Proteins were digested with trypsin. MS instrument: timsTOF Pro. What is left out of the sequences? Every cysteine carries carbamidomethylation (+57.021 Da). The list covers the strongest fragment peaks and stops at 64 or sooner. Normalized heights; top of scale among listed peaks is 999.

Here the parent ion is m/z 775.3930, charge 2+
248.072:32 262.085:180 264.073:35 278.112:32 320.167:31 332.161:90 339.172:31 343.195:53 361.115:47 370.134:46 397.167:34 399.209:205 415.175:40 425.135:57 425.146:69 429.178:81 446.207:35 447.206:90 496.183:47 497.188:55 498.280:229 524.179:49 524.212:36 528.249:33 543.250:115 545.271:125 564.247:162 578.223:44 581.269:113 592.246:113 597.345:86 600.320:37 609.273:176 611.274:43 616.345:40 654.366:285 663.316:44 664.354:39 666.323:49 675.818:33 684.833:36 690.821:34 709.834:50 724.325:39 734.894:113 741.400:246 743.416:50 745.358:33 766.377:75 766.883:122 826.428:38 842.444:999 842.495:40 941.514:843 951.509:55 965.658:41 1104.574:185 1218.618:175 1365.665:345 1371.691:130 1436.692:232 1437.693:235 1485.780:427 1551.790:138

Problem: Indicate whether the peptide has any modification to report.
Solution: Yes, list oxidation on M3.

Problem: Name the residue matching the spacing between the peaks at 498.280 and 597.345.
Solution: A residue mass of 99.068, that of valine (V), matches the observed gap of 99.065.

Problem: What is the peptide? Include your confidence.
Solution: LAM[Oxidation]NYVTSGVVSHR
Confidence in the match: 99%
Not ruled out: none close

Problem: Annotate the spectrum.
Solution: 262.09 (internal M[Oxidation]N); 278.11 (internal NY); 332.16 (b3); 343.20 (internal SGVV); 399.21 (y3); 425.15 (internal M[Oxidation]NY); 429.18 (b4-NH3); 446.21 (b4); 496.18 (internal AM[Oxidation]NY); 498.28 (y4); 524.21 (internal M[Oxidation]NYV); 545.27 (b5-CH4SO); 592.25 (b5-NH3); 597.35 (y5); 609.27 (b5); 654.37 (y6); 741.40 (y7); 766.38 (prec-H2O^2+); 766.88 (prec-NH3^2+); 842.44 (y8); 941.51 (y9); 1104.57 (y10); 1218.62 (y11); 1365.67 (y12); 1436.69 (y13); 1437.69 (y13 isotope)